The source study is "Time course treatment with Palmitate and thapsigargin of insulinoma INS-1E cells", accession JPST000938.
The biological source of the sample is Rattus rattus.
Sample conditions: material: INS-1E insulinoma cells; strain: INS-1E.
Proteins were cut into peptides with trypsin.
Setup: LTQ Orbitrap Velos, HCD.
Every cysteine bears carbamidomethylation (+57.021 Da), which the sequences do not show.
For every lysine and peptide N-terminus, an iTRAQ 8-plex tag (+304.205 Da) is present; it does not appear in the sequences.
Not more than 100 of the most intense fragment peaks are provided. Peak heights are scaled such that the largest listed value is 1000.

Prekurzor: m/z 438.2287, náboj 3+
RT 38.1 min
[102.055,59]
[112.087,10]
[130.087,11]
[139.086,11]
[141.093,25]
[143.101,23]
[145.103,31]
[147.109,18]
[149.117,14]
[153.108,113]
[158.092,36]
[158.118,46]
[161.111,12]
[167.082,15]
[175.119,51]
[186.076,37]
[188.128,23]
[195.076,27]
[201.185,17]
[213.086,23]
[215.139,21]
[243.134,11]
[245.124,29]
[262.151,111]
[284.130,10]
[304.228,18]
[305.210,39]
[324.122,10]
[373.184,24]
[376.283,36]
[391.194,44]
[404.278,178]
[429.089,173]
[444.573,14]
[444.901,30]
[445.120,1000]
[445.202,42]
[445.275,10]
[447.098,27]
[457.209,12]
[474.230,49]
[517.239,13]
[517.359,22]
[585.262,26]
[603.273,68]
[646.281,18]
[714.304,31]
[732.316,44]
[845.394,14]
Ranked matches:
1. VLEEM[Oxidation]ESR (confident, 99%)
PTMs: oxidation on M5
Chemical formula: C47[13C]7H93N14[15N]O20S
Explained intensity: 29%
Bonds covered: 4 of 7
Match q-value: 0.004
Precursor neutral mass: 1311.664 Da
What each peak is:
m/z 175.119: y1
m/z 262.151: y2
m/z 391.194: y3
m/z 404.278: b1
m/z 158.092: y1-NH3
m/z 245.124: y2-NH3
m/z 373.184: y3-H2O
m/z 474.230: y4-CH4SO
m/z 603.273: y5-CH4SO
m/z 732.316: y6-CH4SO
m/z 845.394: y7-CH4SO
m/z 376.283: a1
m/z 102.055: imm(E)
m/z 112.087: imm(R-NH3)
m/z 305.210: intact tag